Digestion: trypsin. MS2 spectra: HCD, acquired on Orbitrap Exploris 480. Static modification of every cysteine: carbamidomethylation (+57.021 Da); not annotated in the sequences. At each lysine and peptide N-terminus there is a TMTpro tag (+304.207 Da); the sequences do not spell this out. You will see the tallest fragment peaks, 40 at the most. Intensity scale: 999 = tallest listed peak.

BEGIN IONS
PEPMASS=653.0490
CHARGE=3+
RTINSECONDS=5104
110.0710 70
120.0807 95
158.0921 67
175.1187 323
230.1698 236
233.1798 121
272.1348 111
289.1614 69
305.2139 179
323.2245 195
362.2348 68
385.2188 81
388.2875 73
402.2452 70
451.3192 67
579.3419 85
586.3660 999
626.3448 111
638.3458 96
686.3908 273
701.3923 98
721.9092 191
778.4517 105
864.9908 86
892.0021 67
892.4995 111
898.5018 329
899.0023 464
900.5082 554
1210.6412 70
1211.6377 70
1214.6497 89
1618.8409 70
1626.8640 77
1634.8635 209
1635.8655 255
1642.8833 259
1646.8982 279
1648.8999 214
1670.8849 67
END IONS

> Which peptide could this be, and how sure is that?
GFESKVDAILNR, probability 99%

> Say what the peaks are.
175.1187	y1
289.1614	y2
402.2452	y3
586.3660	y5
701.3923	y6
362.2348	b1
638.3458	b3
579.3419	b5(2+)
686.3908	b7(2+)
721.9092	b8(2+)
778.4517	b9(2+)
158.0921	y1-NH3
272.1348	y2-NH3
385.2188	y3-NH3
120.0807	imm F
305.2139	intact tag

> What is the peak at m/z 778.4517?
For m/z 778.4517, the assignment is b9(2+): the first 9 residues (GFESKVDAI), charge 2+.

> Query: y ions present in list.
y1, y2, y3, y5 and y6.

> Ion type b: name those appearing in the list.
b1, b3, b5, b7, b8 and b9.

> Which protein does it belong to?
Collagen alpha-3(VI) chain (COL6A3, P12111), residues 1857 to 1868.